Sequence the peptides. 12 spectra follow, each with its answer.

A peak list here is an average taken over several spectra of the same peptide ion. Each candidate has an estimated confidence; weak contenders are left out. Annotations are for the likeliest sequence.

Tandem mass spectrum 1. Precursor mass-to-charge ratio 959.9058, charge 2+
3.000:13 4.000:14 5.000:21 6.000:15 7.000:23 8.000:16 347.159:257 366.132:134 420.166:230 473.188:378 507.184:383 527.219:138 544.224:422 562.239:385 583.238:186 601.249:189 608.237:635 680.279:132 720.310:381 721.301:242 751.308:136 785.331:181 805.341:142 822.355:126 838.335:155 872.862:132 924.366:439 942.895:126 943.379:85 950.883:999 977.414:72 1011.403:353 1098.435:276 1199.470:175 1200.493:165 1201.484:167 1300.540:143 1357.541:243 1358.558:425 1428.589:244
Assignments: 950.88 (prec-H2O 2+), 608.24 (y5), 924.37 (y9), 544.22 (b7-H2O), 562.24 (b7), 507.18 (y4), 720.31 (b9), 473.19 (b6-H2O), 1011.40 (y10), 1098.44 (y11), 347.16 (y3), 1428.59 (y15), 1357.54 (y14), 721.30 (b9 M+1), 420.17 (b5), 601.25 (b8-H2O), 785.33 (y17-NH3 2+), 1199.47 (y12), 1201.48 (y12 M+2), 1200.49 (y12 M+1), 1300.54 (y13), 872.86 (y19 2+), 977.41 (b12-H2O)
Sequence: SSSASAAGTTSSSSAATC[Carbamidomethyl]N[Deamidated]GR [near certain]
PTMs: carbamidomethylation on C18 and deamidation on N19 | Order not shown by the fragments: S3-S5, S13-A16, N19-R21

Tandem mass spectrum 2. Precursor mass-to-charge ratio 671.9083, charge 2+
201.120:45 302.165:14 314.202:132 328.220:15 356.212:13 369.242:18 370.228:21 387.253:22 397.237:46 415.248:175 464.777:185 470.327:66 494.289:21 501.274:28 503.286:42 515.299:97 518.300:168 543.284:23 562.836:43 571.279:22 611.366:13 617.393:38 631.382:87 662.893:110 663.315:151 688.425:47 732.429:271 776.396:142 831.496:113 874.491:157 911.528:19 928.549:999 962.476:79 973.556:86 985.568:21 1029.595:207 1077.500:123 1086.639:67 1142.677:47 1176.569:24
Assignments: 928.55 (y8), 732.43 (y6), 1029.60 (y9), 464.78 (y8 2+), 415.25 (b4), 518.30 (y4), 314.20 (b3), 831.50 (y7), 662.89 (prec-H2O 2+), 515.30 (y9 2+), 631.38 (y5), 1142.68 (y10), 397.24 (b4-H2O), 201.12 (b2), 562.84 (y10-H2O 2+), 501.27 (y4-NH3), 387.25 (a4), 494.29 (b5-H2O), 911.53 (y8-NH3), 328.22 (int LLT), 611.37 (b6)
Sequence: SLLTPVTLPVFR [near certain]
PTMs: none | Order not shown by the fragments: S1-L2, P9-R12

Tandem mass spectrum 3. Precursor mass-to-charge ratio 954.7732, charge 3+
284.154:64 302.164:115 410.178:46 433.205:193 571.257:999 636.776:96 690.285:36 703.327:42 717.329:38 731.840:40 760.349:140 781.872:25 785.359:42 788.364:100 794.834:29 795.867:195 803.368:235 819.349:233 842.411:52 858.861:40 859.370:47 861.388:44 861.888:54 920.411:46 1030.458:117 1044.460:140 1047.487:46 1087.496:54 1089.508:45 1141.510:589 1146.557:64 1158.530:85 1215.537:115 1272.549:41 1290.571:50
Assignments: 571.26 (y10 2+), 1141.51 (y10), 803.37 (b7), 819.35 (y7), 433.21 (b4), 1044.46 (y9), 1030.46 (y19 2+), 1215.54 (y22 2+), 302.16 (b3), 636.78 (y11 2+), 1146.56 (b10), 284.15 (b3-H2O), 859.37 (y16 2+ M+1), 1047.49 (b9), 410.18 (y7 2+), 785.36 (b7-H2O), 1272.55 (y11), 858.86 (y16 2+), 690.29 (b6), 794.83 (y15 2+)
Sequence: STLMPC[Carbamidomethyl]LPFVQMGGAMPPQPC[Carbamidomethyl]C[Carbamidomethyl]GGIR [very likely]
PTMs: carbamidomethylation on C6, carbamidomethylation on C21 and carbamidomethylation on C22 | Order not shown by the fragments: S1-L3, P5-C6, P8-F9, M12-A15, P18-Q19, P20-R26

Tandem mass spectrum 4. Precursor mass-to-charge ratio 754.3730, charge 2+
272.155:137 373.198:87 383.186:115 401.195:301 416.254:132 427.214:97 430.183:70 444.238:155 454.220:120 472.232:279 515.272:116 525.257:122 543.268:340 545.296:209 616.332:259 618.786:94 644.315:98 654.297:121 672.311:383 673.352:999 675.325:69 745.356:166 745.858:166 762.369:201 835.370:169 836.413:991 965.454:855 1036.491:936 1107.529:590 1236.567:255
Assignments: 673.35 (y6), 836.41 (y7), 1036.49 (y9), 965.45 (y8), 1107.53 (y10), 672.31 (b7), 543.27 (b6), 401.20 (b4), 472.23 (b5), 616.33 (y5), 1236.57 (y11), 545.30 (y4), 835.37 (b8), 745.86 (prec-H2O 2+ M+1), 745.36 (prec-H2O 2+), 444.24 (a5), 272.16 (b3), 416.25 (y3), 525.26 (b6-H2O), 654.30 (b7-H2O), 454.22 (b5-H2O), 515.27 (a6), 383.19 (b4-H2O), 644.32 (a7), 618.79 (y11 2+), 373.20 (a4), 675.33 (y12 2+)
Sequence: TGIEAAEYGAELQR [near certain]
PTMs: none | Order not shown by the fragments: T1-G2, L12-R14

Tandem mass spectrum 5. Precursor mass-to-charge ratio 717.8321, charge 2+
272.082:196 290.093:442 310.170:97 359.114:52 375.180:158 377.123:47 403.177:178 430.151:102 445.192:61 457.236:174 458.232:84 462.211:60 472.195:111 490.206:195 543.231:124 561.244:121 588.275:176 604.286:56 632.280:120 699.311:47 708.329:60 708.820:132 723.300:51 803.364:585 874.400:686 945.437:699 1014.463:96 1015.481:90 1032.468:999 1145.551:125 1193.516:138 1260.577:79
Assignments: 1032.47 (y9), 945.44 (y8), 874.40 (y7), 803.36 (y6), 290.09 (b3), 272.08 (b3-H2O), 490.21 (b5), 403.18 (b4), 588.28 (y4), 457.24 (y3), 375.18 (a4), 708.82 (prec-H2O 2+), 1145.55 (y10), 543.23 (b6-H2O), 561.24 (b6), 632.28 (b7), 472.20 (b5-H2O), 310.17 (y2), 1014.46 (y9-H2O), 1015.48 (y9-H2O M+1), 458.23 (y3 M+1), 1260.58 (y11), 462.21 (a5), 604.29 (a7), 699.31 (y5-NH3)
Sequence: SSDLSAASQMFYK [near certain]
PTMs: none | Order not shown by the fragments: S8-Q9, Y12-K13

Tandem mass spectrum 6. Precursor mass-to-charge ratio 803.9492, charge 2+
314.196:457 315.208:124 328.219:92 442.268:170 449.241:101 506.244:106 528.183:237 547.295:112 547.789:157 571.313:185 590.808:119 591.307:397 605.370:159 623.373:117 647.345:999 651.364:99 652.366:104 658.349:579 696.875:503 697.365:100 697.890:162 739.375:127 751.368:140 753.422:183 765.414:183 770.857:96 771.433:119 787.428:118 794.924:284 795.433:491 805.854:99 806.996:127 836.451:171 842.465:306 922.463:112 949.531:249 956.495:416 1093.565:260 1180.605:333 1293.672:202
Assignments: 647.35 (y12 2+), 658.35 (y6), 696.88 (y13 2+), 795.43 (prec-NH3 2+), 314.20 (b3), 956.50 (y9), 1180.61 (y11), 842.47 (y8), 794.92 (prec-H2O 2+), 1093.57 (b11), 949.53 (b9), 1293.67 (y12), 571.31 (y5), 765.41 (b7), 753.42 (y14 2+), 836.45 (b8), 590.81 (y11 2+), 771.43 (y7), 623.37 (a6), 547.30 (b11 2+), 697.37 (y13 2+ M+1), 651.36 (b6)
Sequence: TLVLSHNALSGEIPR [near certain]
PTMs: none | Order not shown by the fragments: S5-H6, E12-R15

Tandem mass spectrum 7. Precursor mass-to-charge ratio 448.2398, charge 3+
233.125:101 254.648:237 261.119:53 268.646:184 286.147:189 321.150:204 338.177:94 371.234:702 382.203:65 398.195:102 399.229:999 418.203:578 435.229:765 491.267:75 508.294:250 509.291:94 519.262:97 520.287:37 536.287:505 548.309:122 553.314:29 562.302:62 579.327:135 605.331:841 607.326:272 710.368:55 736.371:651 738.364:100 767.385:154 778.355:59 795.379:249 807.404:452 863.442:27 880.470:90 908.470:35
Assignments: 399.23 (b3), 605.33 (y5), 435.23 (y3), 371.23 (a3), 736.37 (y6), 418.20 (y3-NH3), 536.29 (b4), 807.40 (y7), 607.33 (b5), 508.29 (a4), 795.38 (b7), 321.15 (y2-NH3), 286.15 (b2), 268.65 (b4 2+), 767.39 (a7), 579.33 (a5), 548.31 (y4), 398.20 (b7 2+), 233.13 (int PY-CO), 738.36 (b6), 519.26 (b4-NH3), 338.18 (y2), 509.29 (a4 M+1), 880.47 (a8), 382.20 (b3-NH3), 778.36 (b7-NH3), 710.37 (a6), 261.12 (int PY), 908.47 (b8)
Sequence: RELHAMGIPYR [near certain]
PTMs: none | Order not shown by the fragments: R1-E2, Y10-R11

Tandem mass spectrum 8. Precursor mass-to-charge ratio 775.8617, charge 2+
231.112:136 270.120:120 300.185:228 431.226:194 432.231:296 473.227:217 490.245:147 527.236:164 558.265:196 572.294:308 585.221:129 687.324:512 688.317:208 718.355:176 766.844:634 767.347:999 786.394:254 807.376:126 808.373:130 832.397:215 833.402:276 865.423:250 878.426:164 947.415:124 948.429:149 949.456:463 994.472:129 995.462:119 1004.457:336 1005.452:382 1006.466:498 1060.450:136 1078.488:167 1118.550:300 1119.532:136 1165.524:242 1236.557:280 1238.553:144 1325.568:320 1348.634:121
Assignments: 767.35 (prec-NH3 2+), 766.84 (prec-H2O 2+), 687.32 (y5), 949.46 (y7), 572.29 (y4), 1236.56 (y10), 786.39 (y6), 1165.52 (y9), 688.32 (y5 M+1), 1078.49 (b9), 1060.45 (b9-H2O), 585.22 (b5-NH3)
Sequence: QWASEYVN[Deamidated]VYYK [near certain]
PTMs: deamidation on N8 | Order not shown by the fragments: Q1-W2, S4-E5, Y10-K12

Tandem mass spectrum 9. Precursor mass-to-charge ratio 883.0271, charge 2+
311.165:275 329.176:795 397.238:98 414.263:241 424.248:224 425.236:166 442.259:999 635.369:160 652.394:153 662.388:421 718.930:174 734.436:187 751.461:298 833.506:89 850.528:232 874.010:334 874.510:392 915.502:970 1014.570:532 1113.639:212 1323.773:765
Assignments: 442.26 (b4), 915.50 (y8), 329.18 (b3), 1323.77 (y12), 1014.57 (y9), 662.39 (y12 2+), 874.51 (prec-NH3 2+), 874.01 (prec-H2O 2+), 751.46 (b7), 311.17 (b3-H2O), 414.26 (a4), 850.53 (b8), 424.25 (b4-H2O), 1113.64 (y10), 734.44 (b7-NH3), 718.93 (y13 2+), 425.24 (b4-NH3), 635.37 (b6-NH3), 652.39 (b6), 833.51 (b8-NH3)
Sequence: QSLLPLVVPINTETIK [very likely]
PTMs: none | Order not shown by the fragments: Q1-L3, P5-L6, P9-K16

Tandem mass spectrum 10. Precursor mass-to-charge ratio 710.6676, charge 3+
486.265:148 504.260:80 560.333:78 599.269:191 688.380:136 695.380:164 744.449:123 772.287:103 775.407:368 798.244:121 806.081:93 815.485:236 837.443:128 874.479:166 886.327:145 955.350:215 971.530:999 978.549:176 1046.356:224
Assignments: 971.53 (y9), 775.41 (y7), 1046.36 (b8), 874.48 (y8), 486.27 (y9 2+), 886.33 (b7), 688.38 (y6), 772.29 (b6), 504.26 (y4)
Sequence: TFTDC[Carbamidomethyl]FNC[Carbamidomethyl]LPVSALIDEK [very likely]
PTMs: carbamidomethylation on C5 and carbamidomethylation on C8 | Organism: Zea mays | Order not shown by the fragments: T1-F6, A13-L14, I15-K18

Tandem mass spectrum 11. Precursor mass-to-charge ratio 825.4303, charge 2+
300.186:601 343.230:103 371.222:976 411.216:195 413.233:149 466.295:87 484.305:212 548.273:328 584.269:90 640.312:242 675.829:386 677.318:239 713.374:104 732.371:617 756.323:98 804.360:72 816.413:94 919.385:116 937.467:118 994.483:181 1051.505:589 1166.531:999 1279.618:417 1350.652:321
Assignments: 1166.53 (y10), 371.22 (b4), 732.37 (y13 2+), 300.19 (b3), 1051.51 (y9), 1279.62 (y11), 675.83 (y12 2+), 548.27 (y4), 1350.65 (y12), 640.31 (y11 2+), 677.32 (y5), 484.31 (b5), 411.22 (y3), 994.48 (y8), 413.23 (int IAID), 937.47 (y7), 713.37 (b8), 343.23 (a4), 816.41 (prec-H2O 2+), 466.30 (b5-H2O)
Sequence: SVIAIDGGLFEHYTK [near certain]
PTMs: none | Order not shown by the fragments: S1-V2, L9-F10, Y13-K15

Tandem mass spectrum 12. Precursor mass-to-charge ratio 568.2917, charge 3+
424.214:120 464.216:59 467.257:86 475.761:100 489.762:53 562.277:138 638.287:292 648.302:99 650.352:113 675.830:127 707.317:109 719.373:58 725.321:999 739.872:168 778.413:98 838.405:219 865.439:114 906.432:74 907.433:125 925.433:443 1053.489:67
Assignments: 725.32 (y7), 925.43 (y9), 638.29 (y6), 838.41 (y8), 739.87 (y14 2+), 562.28 (prec-H2O 3+), 675.83 (y13 2+), 424.21 (b8-H2O 2+), 865.44 (b8), 650.35 (b6), 707.32 (y7-H2O), 778.41 (b7), 1053.49 (y10), 489.76 (b9 2+)
Sequence: SHKPSLQSLSSESTSK [very likely]
PTMs: none | Order not shown by the fragments: S1-H2, P4-L6, S11-K16

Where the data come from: Source organism: Zea mays. The peptide ions were fragmented by CID.